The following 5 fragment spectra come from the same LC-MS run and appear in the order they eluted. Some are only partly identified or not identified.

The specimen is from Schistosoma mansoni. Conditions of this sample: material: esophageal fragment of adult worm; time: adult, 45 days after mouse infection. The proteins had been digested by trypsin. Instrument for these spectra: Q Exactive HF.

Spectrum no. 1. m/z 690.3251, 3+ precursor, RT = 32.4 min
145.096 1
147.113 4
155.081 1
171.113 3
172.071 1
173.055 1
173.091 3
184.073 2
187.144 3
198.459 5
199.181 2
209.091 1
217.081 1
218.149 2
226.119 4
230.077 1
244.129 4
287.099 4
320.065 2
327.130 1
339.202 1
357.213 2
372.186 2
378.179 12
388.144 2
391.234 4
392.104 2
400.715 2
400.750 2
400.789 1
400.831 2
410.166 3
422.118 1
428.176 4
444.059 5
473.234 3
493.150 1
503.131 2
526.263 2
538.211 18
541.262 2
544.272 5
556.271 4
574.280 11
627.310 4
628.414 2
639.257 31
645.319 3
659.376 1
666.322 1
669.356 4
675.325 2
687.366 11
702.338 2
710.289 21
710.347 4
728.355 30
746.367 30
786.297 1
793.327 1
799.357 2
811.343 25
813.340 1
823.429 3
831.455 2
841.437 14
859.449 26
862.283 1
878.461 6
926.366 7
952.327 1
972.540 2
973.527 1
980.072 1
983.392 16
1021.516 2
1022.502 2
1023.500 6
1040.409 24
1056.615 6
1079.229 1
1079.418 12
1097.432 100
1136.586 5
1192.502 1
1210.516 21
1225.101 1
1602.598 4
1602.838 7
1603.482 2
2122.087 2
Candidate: ATKN(deam)GATTIIGGGDTATC(cam)C(cam)AK - 70%
Measured neutral mass: 2067.953 Da
Peak assignments:
  147.113 y1+
  218.149 y2+
  378.179 y3+
  538.211 y4+
  639.257 y5+
  710.289 y6+
  811.343 y7+
  926.366 y8+
  983.392 y9+
  1040.409 y10+
  1097.432 y11+
  1210.516 y12+
  173.091 b2+
  473.234 b5+
  544.272 b6+
  645.319 b7+
  746.367 b8+
  859.449 b9+
  972.540 b10+
  793.327 y7-H2O+
  1079.418 y11-H2O+
  1192.502 y12-H2O+
  155.081 b2-H2O+
  526.263 b6-H2O+
  627.310 b7-H2O+
  728.355 b8-H2O+
  841.437 b9-H2O+
  145.096 a2+
  831.455 a9+
  171.113 int IG
  172.071 int GGG
  173.055 int N(deam)G
  217.081 int DT
  230.077 int GGD
  244.129 int KN(deam)
  287.099 int GGGD
  372.186 int KN(deam)GA
  392.104 int C(cam)C(cam)A
  422.118 int TC(cam)C(cam)
  493.150 int ATC(cam)C(cam)

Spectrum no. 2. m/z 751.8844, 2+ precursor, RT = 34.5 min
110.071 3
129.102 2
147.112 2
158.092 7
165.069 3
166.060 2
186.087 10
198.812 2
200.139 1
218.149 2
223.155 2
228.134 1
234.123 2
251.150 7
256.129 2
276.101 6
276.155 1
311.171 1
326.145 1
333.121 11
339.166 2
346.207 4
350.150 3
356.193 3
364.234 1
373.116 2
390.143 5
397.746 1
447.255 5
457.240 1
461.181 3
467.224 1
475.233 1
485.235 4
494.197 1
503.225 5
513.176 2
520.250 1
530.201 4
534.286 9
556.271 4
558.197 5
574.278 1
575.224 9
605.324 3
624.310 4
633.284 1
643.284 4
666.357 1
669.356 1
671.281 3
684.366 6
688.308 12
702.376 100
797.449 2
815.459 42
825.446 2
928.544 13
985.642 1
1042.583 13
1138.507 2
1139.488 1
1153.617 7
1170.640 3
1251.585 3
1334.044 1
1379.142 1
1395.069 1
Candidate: (cam)-GAM(ox)QNIIPASTGAAK - 70%
Measured neutral mass: 1501.754 Da
Peak assignments:
  147.112 y1+
  218.149 y2+
  346.207 y4+
  447.255 y5+
  534.286 y6+
  605.324 y7+
  702.376 y8+
  815.459 y9+
  928.544 y10+
  1042.583 y11+
  1170.640 y12+
  186.087 b2+
  333.121 b3+
  461.181 b4+
  575.224 b5+
  688.308 b6+
  129.102 y1-H2O+
  200.139 y2-H2O+
  684.366 y8-H2O+
  797.449 y9-H2O+
  1153.617 y12-NH3+
  558.197 b5-NH3+
  624.310 b6-CH4SO+
  671.281 b6-NH3+
  158.092 a2+
  228.134 int NI
  256.129 int PAS
  276.101 int M(ox)Q
  356.193 int QNI
  390.143 int M(ox)QN
  485.235 int PASTGA
  503.225 int M(ox)QNI

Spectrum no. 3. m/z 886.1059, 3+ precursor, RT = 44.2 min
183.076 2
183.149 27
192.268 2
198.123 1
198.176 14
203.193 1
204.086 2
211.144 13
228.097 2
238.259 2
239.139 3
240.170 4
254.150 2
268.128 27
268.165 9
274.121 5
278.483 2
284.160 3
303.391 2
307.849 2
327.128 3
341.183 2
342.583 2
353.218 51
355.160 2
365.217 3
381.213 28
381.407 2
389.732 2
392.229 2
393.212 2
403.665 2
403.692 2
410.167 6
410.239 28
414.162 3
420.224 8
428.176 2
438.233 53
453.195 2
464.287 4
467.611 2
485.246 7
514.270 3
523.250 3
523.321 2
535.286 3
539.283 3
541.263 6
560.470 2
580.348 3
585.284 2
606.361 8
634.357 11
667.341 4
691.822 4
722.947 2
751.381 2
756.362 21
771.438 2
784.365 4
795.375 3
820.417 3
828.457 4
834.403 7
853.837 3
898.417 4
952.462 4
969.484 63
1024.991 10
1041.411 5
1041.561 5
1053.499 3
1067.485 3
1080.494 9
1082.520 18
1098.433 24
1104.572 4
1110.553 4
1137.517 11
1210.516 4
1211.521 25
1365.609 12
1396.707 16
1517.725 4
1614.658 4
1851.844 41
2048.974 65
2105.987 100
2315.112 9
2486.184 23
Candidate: GIP(ox)GPLGPVGEVGQP(ox)GQDGRP(ox)GPQGER - 35%
Measured neutral mass: 2655.296 Da
Peak assignments:
  756.362 y7+
  969.484 y9+
  485.246 y9++
  691.822 y13++
  784.365 y15++
  898.417 y17++
  2048.974 y20+
  1024.991 y20++
  2105.987 y21+
  1053.499 y21++
  2486.184 y25+
  284.160 b3+
  341.183 b4+
  438.233 b5+
  952.462 y9-NH3+
  1067.485 y10-NH3+
  1365.609 y13-NH3+
  420.224 b5-H2O+
  410.239 a5+
  183.149 int PL-CO
  211.144 int PL
  254.150 int GPV
  268.128 int P(ox)GP
  268.165 int GPL
  365.217 int PLGP
  381.213 int IP(ox)GP
  414.162 int P(ox)GQD
  464.287 int PLGPV
  535.286 int P(ox)GPLGP
  539.283 int PVGEVG

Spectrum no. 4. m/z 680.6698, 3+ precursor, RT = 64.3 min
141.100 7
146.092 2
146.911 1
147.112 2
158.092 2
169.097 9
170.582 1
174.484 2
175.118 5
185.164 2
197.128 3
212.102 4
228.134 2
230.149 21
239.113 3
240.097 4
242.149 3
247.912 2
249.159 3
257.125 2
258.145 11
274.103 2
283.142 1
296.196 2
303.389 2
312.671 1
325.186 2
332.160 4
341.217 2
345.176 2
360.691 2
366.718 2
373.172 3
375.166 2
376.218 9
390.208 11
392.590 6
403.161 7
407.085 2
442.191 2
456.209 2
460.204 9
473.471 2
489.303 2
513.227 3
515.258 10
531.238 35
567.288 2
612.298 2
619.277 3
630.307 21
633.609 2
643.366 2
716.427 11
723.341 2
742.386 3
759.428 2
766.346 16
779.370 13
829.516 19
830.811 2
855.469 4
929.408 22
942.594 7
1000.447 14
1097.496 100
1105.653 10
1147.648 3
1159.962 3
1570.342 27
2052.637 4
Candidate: (cam)-TVSDAVITVPAYFNDSQR - 75%
Measured neutral mass: 2038.988 Da
Peak assignments:
  175.118 y1+
  390.208 y3+
  619.277 y5+
  766.346 y6+
  929.408 y7+
  1000.447 y8+
  1097.496 y9+
  258.145 b2+
  345.176 b3+
  460.204 b4+
  531.238 b5+
  630.307 b6+
  158.092 y1-NH3+
  375.166 y6-NH3++
  442.191 b4-H2O+
  513.227 b5-H2O+
  612.298 b6-H2O+
  230.149 a2+
  141.100 int PA-CO
  169.097 int PA
  197.128 int VP
  274.103 int SDA
  332.160 int PAY
  373.172 int VSDA

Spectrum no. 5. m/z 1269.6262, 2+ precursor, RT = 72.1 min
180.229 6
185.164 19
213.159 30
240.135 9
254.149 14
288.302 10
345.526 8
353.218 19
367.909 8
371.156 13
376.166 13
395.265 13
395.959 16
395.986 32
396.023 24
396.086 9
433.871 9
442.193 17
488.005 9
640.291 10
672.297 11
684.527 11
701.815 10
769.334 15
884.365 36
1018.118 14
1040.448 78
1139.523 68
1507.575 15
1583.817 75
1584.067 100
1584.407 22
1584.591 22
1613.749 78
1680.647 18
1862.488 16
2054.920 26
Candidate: VIISAPSADAPMFVVGVN(deam)ENSYEK - 90%
Modified residues: deamidation on N18
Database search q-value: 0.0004
Measured neutral mass: 2537.238 Da
Peak assignments:
  640.291 y5+
  769.334 y6+
  884.365 y7+
  1040.448 y9+
  1139.523 y10+
  1613.749 y14+
  2054.920 y19+
  213.159 b2+
  395.265 b4-H2O+
  185.164 a2+
  371.156 int PSAD
  376.166 int PMF
  442.193 int PSADA